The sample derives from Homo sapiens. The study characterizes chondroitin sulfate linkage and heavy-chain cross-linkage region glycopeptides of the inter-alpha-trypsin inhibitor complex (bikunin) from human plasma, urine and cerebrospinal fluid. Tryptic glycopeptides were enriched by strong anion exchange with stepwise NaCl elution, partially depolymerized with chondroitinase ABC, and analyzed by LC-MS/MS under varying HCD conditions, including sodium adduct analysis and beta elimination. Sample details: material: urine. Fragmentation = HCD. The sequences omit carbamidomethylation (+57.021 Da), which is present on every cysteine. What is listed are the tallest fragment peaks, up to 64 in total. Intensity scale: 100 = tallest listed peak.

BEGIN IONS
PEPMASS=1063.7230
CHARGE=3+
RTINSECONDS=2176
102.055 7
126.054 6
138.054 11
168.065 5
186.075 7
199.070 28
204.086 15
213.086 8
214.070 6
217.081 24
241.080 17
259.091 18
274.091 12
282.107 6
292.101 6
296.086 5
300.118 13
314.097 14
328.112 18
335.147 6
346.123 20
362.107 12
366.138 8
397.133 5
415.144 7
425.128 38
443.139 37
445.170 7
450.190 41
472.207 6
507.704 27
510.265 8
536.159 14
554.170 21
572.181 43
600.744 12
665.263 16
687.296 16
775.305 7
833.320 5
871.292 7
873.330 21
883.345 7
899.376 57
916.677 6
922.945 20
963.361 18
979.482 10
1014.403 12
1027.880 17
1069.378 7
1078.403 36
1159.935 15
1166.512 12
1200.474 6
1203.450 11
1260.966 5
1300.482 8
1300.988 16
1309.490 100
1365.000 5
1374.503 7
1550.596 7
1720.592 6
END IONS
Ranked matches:
#1 (-17.03)-QDSEEPDSYTECTDGYEWDPDSQHCR - very high, 99%
Mods: cyclisation to pyroglutamate on the N-terminus
Chemical formula: C130H177N35O56S2
Calculated mass: 3188.1520 Da
Explained intensity: 78%
Protein: EGF-containing fibulin-like extracellular matrix protein 2 (EFEMP2, O95967)
Residues: 28-53
Taxon: Homo sapiens
Annotation: imm(E) (102.055) | a2 (199.070) | int(PD) (213.086) | int(SE) (217.081) | int(EE-H2O) (241.080) | int(EE) (259.091) | int(PDS-H2O) (282.107) | b3-H2O (296.086) | int(PDS) (300.118) | b3 (314.097) | int(DPD) (328.112) | y2 (335.147) | int(SEE) (346.123) | a4 (415.144) | b4-H2O (425.128) | b4 (443.139) | y7(2+) (450.190) | y3 (472.207) | y8(2+) (507.704) | b5-H2O (554.170) | b5 (572.181) | y9(2+) (600.744) | y10(2+) (665.263) | y5 (687.296) | y12(2+) (775.305) | b8 (871.292) | y14(2+) (883.345) | y7 (899.376) | y15(2+) (963.361) | y8 (1014.403) | y16(2+) (1027.880) | y17(2+) (1078.403) | y18(2+) (1159.935) | y9 (1200.474) | y19(2+) (1203.450) | y20(2+) (1260.966) | y21-H2O(2+) (1300.482) | y21-NH3(2+) (1300.988) | y21(2+) (1309.490) | y22-H2O(2+) (1365.000)